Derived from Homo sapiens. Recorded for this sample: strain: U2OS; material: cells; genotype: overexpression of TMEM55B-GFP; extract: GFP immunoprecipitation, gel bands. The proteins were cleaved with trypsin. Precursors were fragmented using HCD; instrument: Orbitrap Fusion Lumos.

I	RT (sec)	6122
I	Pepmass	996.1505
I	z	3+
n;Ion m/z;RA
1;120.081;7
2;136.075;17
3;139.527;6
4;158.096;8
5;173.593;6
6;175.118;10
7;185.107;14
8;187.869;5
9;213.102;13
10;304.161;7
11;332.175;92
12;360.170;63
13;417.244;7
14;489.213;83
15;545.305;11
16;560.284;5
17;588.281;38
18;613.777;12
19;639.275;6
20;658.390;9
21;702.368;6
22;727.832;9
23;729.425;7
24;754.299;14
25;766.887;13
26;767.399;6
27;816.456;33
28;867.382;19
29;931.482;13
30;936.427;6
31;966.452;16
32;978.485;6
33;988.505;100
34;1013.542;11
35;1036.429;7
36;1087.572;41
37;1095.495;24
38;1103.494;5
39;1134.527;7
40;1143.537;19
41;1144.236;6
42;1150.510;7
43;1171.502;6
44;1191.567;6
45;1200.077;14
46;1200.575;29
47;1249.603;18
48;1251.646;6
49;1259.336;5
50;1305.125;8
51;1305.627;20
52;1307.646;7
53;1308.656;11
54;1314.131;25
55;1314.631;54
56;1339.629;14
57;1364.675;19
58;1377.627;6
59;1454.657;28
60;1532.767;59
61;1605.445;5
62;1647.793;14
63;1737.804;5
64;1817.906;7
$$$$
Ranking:
1) [Delta:H(2)C(2)]-FWEVISDEHGIDPAGGYVGDSALQLER (80%)
Peak assignments:
120.08 → imm F
136.08 → imm Y
175.12 → y(1)
304.16 → y(2)
332.18 → a(2)
360.17 → b(2)
417.24 → y(3)
489.21 → b(3)
545.31 → y(4)
560.28 → a(4)
588.28 → b(4)
613.78 → b(10)^2
658.39 → y(5)
727.83 → b(12)^2
729.43 → y(6)
766.89 → y(15)^2
816.46 → y(7)
931.48 → y(8)
988.51 → y(9)
1087.57 → y(10)
1134.53 → y(22)-H2O^2
1143.54 → y(22)^2
1191.57 → y(23)-NH3^2
1200.08 → y(23)^2
1200.58 → y(23)^2+i
1249.60 → y(24)^2
1305.13 → y(25)-H2O^2
1305.63 → y(25)-NH3^2
1307.65 → y(12)
1314.13 → y(25)^2
1314.63 → y(25)^2+i
1339.63 → b(11)
1364.68 → y(13)
1454.66 → b(12)
1532.77 → y(15)
1647.79 → y(16)
1817.91 → y(18)